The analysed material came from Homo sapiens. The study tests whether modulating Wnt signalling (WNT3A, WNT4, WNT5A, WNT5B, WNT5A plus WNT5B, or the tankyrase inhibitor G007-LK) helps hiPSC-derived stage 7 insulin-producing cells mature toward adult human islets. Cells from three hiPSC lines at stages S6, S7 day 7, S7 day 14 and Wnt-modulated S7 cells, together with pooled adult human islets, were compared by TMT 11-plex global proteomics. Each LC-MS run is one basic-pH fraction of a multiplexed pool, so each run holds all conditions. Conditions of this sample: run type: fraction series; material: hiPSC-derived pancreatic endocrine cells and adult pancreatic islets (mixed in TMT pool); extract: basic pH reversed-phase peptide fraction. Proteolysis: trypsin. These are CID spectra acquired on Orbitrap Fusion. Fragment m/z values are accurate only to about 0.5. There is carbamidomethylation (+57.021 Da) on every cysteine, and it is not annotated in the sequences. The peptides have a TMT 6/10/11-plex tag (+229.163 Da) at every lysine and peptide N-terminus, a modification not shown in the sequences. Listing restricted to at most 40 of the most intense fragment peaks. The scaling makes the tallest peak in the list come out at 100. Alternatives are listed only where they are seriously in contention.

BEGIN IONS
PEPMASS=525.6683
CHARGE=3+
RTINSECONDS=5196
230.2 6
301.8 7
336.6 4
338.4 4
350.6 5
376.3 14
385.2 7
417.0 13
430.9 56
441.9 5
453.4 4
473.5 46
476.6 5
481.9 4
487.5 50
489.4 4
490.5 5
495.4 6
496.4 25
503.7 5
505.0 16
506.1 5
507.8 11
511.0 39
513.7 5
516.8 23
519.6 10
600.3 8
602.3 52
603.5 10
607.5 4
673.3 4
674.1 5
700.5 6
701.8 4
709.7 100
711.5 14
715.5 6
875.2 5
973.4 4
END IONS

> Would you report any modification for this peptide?
None.

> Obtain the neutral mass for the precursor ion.
(m/z − 1.00728) × 3 = 1573.983 Da.

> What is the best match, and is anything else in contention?
  KLCIPEK | 99%

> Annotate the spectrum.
{"301.8": "y3++", "376.3": "y1", "430.9": "b3++", "487.5": "b4++", "519.6": "precursor-H2O+++", "600.3": "b6++", "602.3": "y3", "700.5": "b2", "715.5": "y4"}

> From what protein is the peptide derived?
E3 ubiquitin-protein ligase UBR5 (UBR5, O95071), residues 737 to 743.

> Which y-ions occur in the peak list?
y1, y3 and y4.

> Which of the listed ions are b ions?
b2, b3, b4 and b6.